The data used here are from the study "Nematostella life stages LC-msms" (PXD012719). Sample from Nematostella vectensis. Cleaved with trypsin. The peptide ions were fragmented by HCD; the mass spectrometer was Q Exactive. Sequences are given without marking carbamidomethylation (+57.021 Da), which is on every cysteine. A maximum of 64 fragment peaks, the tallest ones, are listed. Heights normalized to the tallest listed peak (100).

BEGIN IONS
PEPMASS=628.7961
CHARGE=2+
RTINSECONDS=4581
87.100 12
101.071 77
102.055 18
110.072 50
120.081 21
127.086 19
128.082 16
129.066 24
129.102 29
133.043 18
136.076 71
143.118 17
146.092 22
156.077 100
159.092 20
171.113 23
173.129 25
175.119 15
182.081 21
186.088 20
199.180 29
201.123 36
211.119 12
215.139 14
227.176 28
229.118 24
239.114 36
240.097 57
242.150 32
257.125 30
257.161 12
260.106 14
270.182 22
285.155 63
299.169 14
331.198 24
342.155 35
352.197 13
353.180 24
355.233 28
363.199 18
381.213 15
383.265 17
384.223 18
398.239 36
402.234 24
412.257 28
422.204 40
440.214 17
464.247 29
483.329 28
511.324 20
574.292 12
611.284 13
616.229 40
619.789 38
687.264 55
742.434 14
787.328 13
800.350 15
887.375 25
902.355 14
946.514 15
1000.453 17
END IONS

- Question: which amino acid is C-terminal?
  Residue: histidine (H).

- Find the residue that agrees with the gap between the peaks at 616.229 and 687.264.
  The gap amounts to 71.035; the matching residue is alanine (A) at residue mass 71.037.

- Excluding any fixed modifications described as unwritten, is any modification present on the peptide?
  None to report.

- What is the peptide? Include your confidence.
  1. QQLSLAGGCWH, high

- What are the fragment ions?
  y1 156.077, a1 101.071, b2-NH3 240.097, y6 687.264, imm. H 110.072, y5 616.229, precursor-H2O 2+ 619.789, b2-H2O 239.114, y2 342.155, internal LAG 242.150, b2 257.125, y8 887.375, b3-NH3 353.180, imm. W 159.092, internal AGG 186.088, imm. C(cam) 133.043, b4-NH3 440.214, y7 800.350, internal LAGG 299.169, b3-H2O 352.197

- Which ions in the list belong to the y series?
  y1, y2, y5, y6, y7 and y8.

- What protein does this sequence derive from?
  Metalloendopeptidase (NEMVEDRAFT_v1g124608, A7SNB7), residues 48 to 58.

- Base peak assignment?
  It is y1 at m/z 156.077: the last residue (H), charge 1+.

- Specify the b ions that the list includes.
  b2.